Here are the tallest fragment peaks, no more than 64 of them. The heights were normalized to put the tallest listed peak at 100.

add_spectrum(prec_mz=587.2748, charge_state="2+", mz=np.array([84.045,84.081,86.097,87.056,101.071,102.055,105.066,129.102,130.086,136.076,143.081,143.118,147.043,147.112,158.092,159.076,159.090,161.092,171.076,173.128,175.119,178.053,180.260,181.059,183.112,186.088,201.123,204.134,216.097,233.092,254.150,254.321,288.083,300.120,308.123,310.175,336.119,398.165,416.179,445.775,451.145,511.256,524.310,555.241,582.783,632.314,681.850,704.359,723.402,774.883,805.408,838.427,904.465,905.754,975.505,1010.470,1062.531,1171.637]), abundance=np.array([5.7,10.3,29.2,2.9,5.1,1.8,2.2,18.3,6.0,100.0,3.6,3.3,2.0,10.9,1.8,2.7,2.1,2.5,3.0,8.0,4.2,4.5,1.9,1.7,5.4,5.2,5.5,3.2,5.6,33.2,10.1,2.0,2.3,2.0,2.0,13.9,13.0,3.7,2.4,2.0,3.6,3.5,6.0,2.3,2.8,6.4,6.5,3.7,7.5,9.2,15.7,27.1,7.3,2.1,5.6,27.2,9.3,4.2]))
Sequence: YD[Carbamidomethyl]DAQTIYK
Posterior probability: 90%
Next best: -
Mods: carbamidomethylation on D2; Chemical formula: C52H76N12O19; Calculated monoisotopic mass: 1172.5350 Da; Error: +0.1 ppm; Share of listed intensity explained: 59%; Bonds covered: 6 of 8; Protein match: Starch-binding associating with outer membrane (SAMN05444388_103394, A0A1M5LA70); Species: Flavobacterium johnsoniae; Observed mass: 1172.535 Da
Peak assignments: 147.112 y1, 310.175 y2, 524.310 y4, 723.402 y6, 838.427 y7, 1010.470 y8, 336.119 b2, 451.145 b3, 129.102 y1-18, 130.086 y1-17, 308.123 a2, 288.083 internal-D[Carbamidomethyl]D, 416.179 internal-DAQT, 84.045 Imm-Q-17, 84.081 Imm-K-17, 86.097 Imm-L/I, 101.071 Imm-Q, 136.076 Imm-Y

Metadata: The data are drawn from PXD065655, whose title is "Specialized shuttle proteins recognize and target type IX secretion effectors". The sample under study is from Flavobacterium johnsoniae. The sample was digested using trypsin. Instrument of acquisition: Q Exactive Plus. Multiply charged fragments may be listed at their singly charged m/z, since the data were charge-deconvoluted.